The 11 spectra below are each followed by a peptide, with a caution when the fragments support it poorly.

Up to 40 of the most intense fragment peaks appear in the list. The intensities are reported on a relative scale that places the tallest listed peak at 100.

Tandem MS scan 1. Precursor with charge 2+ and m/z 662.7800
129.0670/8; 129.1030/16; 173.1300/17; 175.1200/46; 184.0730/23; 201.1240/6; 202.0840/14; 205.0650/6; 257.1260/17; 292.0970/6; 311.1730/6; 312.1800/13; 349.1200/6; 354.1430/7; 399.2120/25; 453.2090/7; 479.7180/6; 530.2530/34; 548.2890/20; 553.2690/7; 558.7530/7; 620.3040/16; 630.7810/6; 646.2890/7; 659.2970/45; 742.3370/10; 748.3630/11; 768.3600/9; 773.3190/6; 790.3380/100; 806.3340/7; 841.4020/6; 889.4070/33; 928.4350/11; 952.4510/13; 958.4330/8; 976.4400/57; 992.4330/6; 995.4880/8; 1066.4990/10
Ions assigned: y1 +R 175.1200, y2 +H 312.1800, y3 +S 399.2120, y4 +M 530.2530, y5 +E 659.2970, y6 +M 790.3380, y7 +V 889.4070, y8 +S 976.4400, b3 +GSG 202.0840, b4 +M(+15.99) 349.1200, y6-NH3 773.3190, y8-H2O 958.4330, y8-H2O++ 479.7180, b3-H2O 184.0730, parent-CH4SO++ 630.7810, int(GM(+15.99)) 205.0650, int(SGM(+15.99)) 292.0970
Leading candidate: GSGM(+15.99)SVMEMSHR (0.99)
Cleavages seen: 9 of 11; Measured neutral mass: 1323.545 Da

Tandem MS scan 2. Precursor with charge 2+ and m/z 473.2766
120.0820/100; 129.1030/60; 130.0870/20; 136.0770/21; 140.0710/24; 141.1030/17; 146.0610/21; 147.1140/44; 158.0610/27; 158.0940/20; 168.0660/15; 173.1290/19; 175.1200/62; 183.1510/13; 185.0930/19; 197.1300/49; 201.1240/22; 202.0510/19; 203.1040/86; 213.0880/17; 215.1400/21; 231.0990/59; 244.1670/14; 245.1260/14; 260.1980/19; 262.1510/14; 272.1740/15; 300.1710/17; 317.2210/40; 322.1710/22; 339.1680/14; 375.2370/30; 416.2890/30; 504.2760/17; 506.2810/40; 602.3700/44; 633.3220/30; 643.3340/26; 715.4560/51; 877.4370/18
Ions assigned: y1 +K 147.1140, y2 +I 260.1980, y3 +G 317.2210, y4 +V 416.2890, y5 +W 602.3700, y6 +I 715.4560, b2 +TE 231.0990, y1-H2O 129.1030, y1-NH3 130.0870, b2-H2O 213.0880, a2 203.1040
Leading candidate: TEIWVGIK (0.99)
Cleavages seen: 6 of 7; Measured neutral mass: 944.539 Da

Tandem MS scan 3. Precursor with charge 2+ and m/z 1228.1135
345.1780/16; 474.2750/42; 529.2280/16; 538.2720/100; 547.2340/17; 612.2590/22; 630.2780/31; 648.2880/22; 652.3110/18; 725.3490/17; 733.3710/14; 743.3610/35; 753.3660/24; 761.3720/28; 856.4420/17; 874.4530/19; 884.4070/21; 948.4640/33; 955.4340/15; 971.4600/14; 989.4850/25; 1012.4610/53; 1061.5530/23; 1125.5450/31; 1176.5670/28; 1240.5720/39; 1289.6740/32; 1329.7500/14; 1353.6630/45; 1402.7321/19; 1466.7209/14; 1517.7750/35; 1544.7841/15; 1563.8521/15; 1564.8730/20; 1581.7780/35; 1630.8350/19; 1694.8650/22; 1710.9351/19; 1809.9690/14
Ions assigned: y4 538.2720, y5 +N 652.3110, y6 +T 753.3660, y7 +M 884.4070, y8 +A 955.4340, y9 +G 1012.4610, y10 +L 1125.5450, y11 +D 1240.5720, y12 +L 1353.6630, y13 +I 1466.7209, y14 +D 1581.7780, y15 +L 1694.8650, b4 345.1780, b6 +SD 547.2340, b7 +T 648.2880, b8 +L 761.3720, b9 +L 874.4530, b10 +D 989.4850, y4-CH4SO 474.2750, y9-CH4SO 948.4640, y10-CH4SO 1061.5530, y14-CH4SO 1517.7750, b6-H2O 529.2280, b7-H2O 630.2780, b8-H2O 743.3610, b9-H2O 856.4420, b10-H2O 971.4600, a8 733.3710
Leading candidate: SGLSSDTLLDILDLGAMTNPM(+15.99)FK (0.99)
Cleavages seen: 15 of 22; Measured neutral mass: 2454.212 Da

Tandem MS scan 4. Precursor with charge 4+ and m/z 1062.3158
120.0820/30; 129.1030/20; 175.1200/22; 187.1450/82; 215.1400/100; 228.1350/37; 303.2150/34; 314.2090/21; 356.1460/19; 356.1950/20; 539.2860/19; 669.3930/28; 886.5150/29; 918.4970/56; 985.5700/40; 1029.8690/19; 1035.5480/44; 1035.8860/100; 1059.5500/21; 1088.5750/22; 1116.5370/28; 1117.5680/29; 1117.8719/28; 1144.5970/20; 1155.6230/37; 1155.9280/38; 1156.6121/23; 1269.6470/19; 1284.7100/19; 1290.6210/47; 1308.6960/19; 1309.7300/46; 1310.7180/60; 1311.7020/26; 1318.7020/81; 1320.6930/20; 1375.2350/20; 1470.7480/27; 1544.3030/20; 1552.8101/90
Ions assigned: y2 +RK 303.2150, y7 886.5150, y8 +V 985.5700, y11 +EGL 1284.7100, y22++ 1318.7020, y23++ +L 1375.2350, y26++ +PEE 1552.8101, y26+++ 1035.5480, y34+++ 1311.7020, b2 +TL 215.1400, b3 +V 314.2090, b6 +QNL 669.3930, y1-H2O 129.1030, y26-NH3++ 1544.3030, b5-NH3 539.2860, a2 187.1450, int(VQ) 228.1350, int(PEE) 356.1460, int(QNL) 356.1950, immonium F 120.0820, y26+++ 13C 1035.8860
Leading candidate: TLVQNLLDSSAPEELPNHLTLHTFQYEGLVNQIIDRK (0.90)
Cleavages seen: 10 of 36; Organism: Arabidopsis thaliana; Measured neutral mass: 4245.234 Da

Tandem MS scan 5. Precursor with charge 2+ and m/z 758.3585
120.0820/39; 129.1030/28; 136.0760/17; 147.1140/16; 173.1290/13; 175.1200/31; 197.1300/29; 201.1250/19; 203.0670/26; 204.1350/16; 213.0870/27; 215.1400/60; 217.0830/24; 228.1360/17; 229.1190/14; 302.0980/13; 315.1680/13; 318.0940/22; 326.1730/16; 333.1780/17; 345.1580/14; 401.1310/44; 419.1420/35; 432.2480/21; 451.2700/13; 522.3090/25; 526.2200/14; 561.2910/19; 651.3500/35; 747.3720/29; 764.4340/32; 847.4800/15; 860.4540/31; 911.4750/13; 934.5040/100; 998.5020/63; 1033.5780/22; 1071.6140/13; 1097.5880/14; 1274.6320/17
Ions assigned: y1 +R 175.1200, y3 +YL 451.2700, y4 +A 522.3090, y5 +E 651.3500, y6 +I 764.4340, y7 +M(+15.99) 911.4750, y8 +S 998.5020, b2 +SD 203.0670, b3 +D 318.0940, b4 +T 419.1420, y8-CH4SO 934.5040, y9-CH4SO 1033.5780, b4-H2O 401.1310, immonium Y 136.0760
Leading candidate: SDDTVSM(+15.99)IEAYLR (0.99)
Cleavages seen: 10 of 12; Organism: Arabidopsis thaliana; Measured neutral mass: 1514.702 Da

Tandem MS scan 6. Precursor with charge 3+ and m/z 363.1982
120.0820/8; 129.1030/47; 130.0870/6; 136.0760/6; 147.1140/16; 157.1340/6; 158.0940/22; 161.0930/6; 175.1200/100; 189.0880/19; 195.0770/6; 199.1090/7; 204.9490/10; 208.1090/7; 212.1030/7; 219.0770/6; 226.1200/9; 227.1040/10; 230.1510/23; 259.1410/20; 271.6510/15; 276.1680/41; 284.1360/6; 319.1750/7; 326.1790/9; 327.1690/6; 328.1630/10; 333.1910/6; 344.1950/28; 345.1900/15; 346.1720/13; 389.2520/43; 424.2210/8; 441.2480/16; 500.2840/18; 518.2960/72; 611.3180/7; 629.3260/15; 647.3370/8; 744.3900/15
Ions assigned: y1 +R 175.1200, y2 +T 276.1680, y3 +I 389.2520, y4 +E 518.2960, y5 +E 647.3370, y6 +P 744.3900, b2 +TK 230.1510, b3 +N 344.1950, b4 +P 441.2480, y1-NH3 158.0940, y2-NH3 259.1410, y4-H2O 500.2840, y5-H2O 629.3260, b3-NH3 327.1690, b4-NH3 424.2210, int(PE-CO) 199.1090, int(NP) 212.1030, int(PE) 227.1040
Leading candidate: TKNPEEITR (0.99)
Cleavages seen: 7 of 8; Measured neutral mass: 1086.573 Da

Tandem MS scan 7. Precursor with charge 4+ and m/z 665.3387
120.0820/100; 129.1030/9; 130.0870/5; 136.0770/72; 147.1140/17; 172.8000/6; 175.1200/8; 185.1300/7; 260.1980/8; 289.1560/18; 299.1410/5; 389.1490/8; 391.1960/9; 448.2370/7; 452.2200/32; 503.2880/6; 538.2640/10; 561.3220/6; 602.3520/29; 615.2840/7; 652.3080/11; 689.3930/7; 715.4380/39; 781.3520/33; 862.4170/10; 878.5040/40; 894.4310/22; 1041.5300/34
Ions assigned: y1 +R 175.1200, y3 +SE 391.1960, y4 +F 538.2640, y5 +N 652.3080, y6 +E 781.3520, y7 +I 894.4310, b3 +LC(+57.02)D 389.1490, b8 862.4170, immonium F 120.0820
Leading candidate: LC(+57.02)DLVGFGVAIATATQFIENFSER (0.90)
Cleavages seen: 8 of 23; Measured neutral mass: 2657.326 Da

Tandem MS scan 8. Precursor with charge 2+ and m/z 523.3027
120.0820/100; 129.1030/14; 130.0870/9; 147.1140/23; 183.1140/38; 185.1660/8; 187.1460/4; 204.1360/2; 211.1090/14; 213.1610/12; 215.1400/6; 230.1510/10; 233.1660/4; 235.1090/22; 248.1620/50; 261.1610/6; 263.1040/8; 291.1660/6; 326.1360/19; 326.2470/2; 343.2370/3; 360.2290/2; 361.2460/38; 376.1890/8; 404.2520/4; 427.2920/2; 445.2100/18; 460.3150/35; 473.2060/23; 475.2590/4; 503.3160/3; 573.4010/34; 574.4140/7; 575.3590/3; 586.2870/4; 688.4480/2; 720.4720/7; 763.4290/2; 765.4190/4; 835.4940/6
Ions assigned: y1 +K 147.1140, y2 +T 248.1620, y3 +I 361.2460, y4 +V 460.3150, y5 +L 573.4010, y6 +F 720.4720, y7 +D 835.4940, b2 +(-17.03)-QV 211.1090, b3 +D 326.1360, b4 +F 473.2060, b5 +L 586.2870, y1-H2O 129.1030, y1-NH3 130.0870, y2-H2O 230.1510, y3-H2O 343.2370, a2 183.1140, a4 445.2100, int(LV-CO) 185.1660, int(IT-CO) 187.1460, int(LV) 213.1610, int(IT) 215.1400, int(FL-CO) 233.1660, int(DF-CO) 235.1090, int(FL) 261.1610, int(DF) 263.1040, int(LVI) 326.2470, int(FLV) 360.2290, int(DFL) 376.1890, int(LVIT) 427.2920, int(VDFL) 475.2590, immonium F 120.0820
Leading candidate: (-17.03)-QVDFLVITK (0.99)
Cleavages seen: 7 of 8; Measured neutral mass: 1044.591 Da

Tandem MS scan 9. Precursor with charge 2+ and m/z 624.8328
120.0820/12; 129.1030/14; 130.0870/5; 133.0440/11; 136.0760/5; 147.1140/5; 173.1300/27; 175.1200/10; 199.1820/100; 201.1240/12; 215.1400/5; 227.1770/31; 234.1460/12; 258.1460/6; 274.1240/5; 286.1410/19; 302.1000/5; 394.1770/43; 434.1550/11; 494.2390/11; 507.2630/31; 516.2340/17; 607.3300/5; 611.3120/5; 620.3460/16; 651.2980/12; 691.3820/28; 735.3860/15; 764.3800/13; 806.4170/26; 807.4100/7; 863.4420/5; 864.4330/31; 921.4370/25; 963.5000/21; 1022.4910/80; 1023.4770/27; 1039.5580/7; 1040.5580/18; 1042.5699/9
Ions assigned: y1 +K 147.1140, y2 +S 234.1460, y3 +C(+57.02) 394.1770, y4 +L 507.2630, y5 +L 620.3460, y6 +A 691.3820, y7 +D 806.4170, y8 +D 921.4370, y9 +T 1022.4910, b2 +LL 227.1770, y1-H2O 129.1030, y1-NH3 130.0870, b6-H2O 611.3120, a2 199.1820, int(LT) 215.1400, int(LC(+57.02)) 274.1240, int(DDA) 302.1000, immonium C(cam) 133.0440
Leading candidate: LLTDDALLC(+57.02)SK (0.99)
Cleavages seen: 9 of 10; Measured neutral mass: 1247.651 Da

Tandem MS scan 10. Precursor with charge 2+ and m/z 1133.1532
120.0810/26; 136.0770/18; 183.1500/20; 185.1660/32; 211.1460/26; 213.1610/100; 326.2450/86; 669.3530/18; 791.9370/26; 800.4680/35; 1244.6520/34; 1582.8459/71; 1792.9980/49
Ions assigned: y7 800.4680, y11 1244.6520, y14 +PLQ 1582.8459, y14++ 791.9370, y16 +PL 1792.9980, b2 +VI 213.1610, b3 +L 326.2450, a2 185.1660, int(PL-CO) 183.1500, int(PL) 211.1460, immonium F 120.0810
Leading candidate: VILFPLPLQGC(+57.02)INPMIQLAK (0.90)
Cleavages seen: 6 of 19; Measured neutral mass: 2264.292 Da

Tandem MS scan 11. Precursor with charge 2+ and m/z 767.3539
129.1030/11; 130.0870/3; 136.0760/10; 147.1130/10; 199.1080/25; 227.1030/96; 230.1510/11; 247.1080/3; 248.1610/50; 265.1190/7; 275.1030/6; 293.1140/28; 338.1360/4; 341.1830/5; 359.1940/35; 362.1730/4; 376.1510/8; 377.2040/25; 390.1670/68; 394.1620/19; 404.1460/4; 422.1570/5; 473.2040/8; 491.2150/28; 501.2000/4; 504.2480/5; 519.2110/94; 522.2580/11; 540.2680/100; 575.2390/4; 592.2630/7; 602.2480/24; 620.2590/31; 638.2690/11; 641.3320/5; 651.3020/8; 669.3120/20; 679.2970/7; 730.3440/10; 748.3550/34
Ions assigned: y1 +K 147.1130, y5 641.3320, y1-H2O 129.1030, y1-NH3 130.0870, immonium Y 136.0760
Leading candidate: GAGGFSNSSQPFSYK (0.60)
Measured neutral mass: 1532.693 Da

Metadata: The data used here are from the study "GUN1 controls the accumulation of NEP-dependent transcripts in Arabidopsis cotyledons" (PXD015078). Species: Arabidopsis thaliana. Proteins were digested with trypsin. Instrument of acquisition: Q Exactive.